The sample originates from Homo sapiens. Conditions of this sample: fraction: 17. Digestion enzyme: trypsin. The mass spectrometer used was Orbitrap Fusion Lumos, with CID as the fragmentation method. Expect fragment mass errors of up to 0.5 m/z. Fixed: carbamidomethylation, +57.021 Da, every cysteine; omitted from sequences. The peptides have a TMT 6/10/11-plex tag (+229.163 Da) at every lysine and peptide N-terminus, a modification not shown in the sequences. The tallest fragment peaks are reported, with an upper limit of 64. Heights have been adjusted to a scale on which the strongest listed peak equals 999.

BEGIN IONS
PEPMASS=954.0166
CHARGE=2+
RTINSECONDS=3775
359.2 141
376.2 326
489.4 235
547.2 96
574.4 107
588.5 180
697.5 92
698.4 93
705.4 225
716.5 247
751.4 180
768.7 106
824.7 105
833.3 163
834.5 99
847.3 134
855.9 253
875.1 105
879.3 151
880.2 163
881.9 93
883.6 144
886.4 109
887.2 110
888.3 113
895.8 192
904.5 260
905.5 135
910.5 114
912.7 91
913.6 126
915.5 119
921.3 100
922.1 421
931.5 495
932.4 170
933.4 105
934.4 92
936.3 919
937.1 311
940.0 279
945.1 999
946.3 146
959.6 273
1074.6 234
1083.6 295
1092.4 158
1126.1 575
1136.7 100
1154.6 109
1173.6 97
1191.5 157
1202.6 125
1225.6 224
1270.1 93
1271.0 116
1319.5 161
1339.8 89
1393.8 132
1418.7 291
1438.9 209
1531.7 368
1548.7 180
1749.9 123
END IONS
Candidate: ETNMQDGSVQVIK (very strong, 99%)
Molecular formula: C75[13C]8H141N19[15N]2O27S | Calculated monoisotopic mass: 1906.0236 Da | Mass error: -2.6 ppm | Species: Homo sapiens | Neutral mass: 1906.019 Da | Residues whose order the peaks leave open: T2-N3, G7-S8
Annotation: 945.1 is prec-18^2+; 1531.7 is b12; 376.2 is y1; 1418.7 is b11; 959.6 is y7; 716.5 is y4; 489.4 is y2; 1074.6 is y8; 705.4 is b4; 1548.7 is y12; 588.5 is y3; 833.3 is b5; 1319.5 is b10; 1092.4 is b8; 1191.5 is b9; 359.2 is b1; 1202.6 is y9; 574.4 is b3; 698.4 is y4-18